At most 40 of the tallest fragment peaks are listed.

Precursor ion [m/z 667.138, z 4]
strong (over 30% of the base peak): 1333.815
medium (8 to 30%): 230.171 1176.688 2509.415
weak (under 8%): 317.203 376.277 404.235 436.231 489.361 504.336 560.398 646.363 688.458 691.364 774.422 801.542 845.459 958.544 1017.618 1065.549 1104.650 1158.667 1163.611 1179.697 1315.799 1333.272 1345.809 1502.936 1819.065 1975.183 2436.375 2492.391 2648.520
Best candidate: [TMT6plex]-FQGEPK[TMT6plex]K[TMT6plex]PPMNGYQK[TMT6plex] (prob. 90%)
Calculated mass: 2664.5233 Da; Observed mass: 2664.523 Da; Order taken from the database: F1-E4, P5-K7, P8-Y13
Ion assignments:
  230.171 intact tag
  376.277 y(1)
  504.336 y(2)
  691.364 b(4)
  1163.611 y(8)
  1333.272 precursor^2+
  1502.936 b(7)
  1975.183 y(11)

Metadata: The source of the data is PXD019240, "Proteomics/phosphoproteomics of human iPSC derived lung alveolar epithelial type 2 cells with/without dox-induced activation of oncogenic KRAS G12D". Sample organism: Homo sapiens. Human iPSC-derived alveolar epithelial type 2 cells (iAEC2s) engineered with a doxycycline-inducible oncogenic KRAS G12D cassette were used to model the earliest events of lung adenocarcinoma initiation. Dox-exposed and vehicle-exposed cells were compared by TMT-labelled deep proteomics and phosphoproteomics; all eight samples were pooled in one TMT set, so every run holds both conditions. Conditions of this sample: strain: iPSC line with NKX2-1 GFP and SFTPC tdTomato reporters; material: iPSC-derived alveolar epithelial type 2 cells; genotype: doxycycline-inducible KRAS G12D in AAVS1; extract: whole proteome; tmt mix: doxycycline vs vehicle. enzyme=trypsin. Instrument used: Q Exactive HF-X. Fragment m/z values are singly charged equivalents where a charge could be assigned, and as recorded otherwise.